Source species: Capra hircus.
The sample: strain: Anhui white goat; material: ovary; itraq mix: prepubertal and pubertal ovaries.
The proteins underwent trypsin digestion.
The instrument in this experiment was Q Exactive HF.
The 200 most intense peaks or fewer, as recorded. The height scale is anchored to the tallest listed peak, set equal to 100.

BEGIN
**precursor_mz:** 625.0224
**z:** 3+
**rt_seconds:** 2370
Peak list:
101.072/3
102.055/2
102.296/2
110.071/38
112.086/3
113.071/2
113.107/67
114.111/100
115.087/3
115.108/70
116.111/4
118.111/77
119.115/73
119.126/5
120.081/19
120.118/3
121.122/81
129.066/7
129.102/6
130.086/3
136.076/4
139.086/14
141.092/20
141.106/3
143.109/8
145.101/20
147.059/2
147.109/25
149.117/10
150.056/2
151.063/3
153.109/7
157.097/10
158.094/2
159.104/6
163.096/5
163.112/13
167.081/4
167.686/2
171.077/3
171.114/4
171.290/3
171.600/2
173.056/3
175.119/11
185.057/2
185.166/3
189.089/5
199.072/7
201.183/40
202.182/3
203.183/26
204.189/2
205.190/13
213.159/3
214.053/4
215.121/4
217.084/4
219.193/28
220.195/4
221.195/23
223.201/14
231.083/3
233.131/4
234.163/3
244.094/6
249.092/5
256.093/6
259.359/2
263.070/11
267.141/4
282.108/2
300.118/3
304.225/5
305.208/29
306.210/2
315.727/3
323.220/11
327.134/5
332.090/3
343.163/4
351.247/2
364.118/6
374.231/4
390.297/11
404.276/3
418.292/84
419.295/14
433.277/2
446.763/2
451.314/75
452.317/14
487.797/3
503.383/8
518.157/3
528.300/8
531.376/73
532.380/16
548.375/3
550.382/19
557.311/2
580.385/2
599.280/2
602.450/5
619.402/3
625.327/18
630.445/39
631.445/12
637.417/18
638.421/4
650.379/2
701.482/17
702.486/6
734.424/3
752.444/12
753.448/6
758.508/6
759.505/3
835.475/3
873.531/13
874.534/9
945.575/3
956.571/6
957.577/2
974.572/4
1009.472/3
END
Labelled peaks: 451.31 = y1+ +K[iTRAQ8plex] | 550.38 = y2+ +V | 637.42 = y3+ +S | 752.44 = y4+ +D | 418.29 = b1+ +[iTRAQ8plex]-I | 531.38 = b2+ +L | 630.45 = b3+ +V | 701.48 = b4+ +A | 758.51 = b5+ +G | 873.53 = b6+ +D | 974.57 = b7+ +T | 619.40 = y3-H2O+ | 734.42 = y4-H2O+ | 835.48 = y5-CH4SO+ | 956.57 = b7-H2O+ | 390.30 = a1+ | 503.38 = a2+ | 602.45 = a3+ | 101.07 = internal AG-CO | 129.07 = internal AG | 173.06 = internal GD | 213.16 = internal LV | 263.07 = internal M[Oxidation]D | 305.21 = cleaved tag | 113.11 = reporter | 114.11 = reporter | 115.11 = reporter | 116.11 = reporter | 118.11 = reporter | 119.12 = reporter | 120.12 = reporter | 121.12 = reporter | 306.21 = cleaved tag isotope | 419.30 = b1+ isotope | 452.32 = y1+ isotope | 532.38 = b2+ isotope | 631.45 = b3+ isotope | 638.42 = y3+ isotope | 702.49 = b4+ isotope | 753.45 = y4+ isotope | 759.51 = b5+ isotope | 874.53 = b6+ isotope | 957.58 = b7-H2O+ isotope
Putative IDs:
#1 [iTRAQ8plex]-ILVAGDTM[Oxidation]DSVK[iTRAQ8plex] (0.99)
Chemical formula: C67[13C]14H141N19[15N]2O26S; Calculated mass: 1872.0488 Da; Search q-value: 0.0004; Neutral mass: 1872.045 Da; Stretches of unproven order: none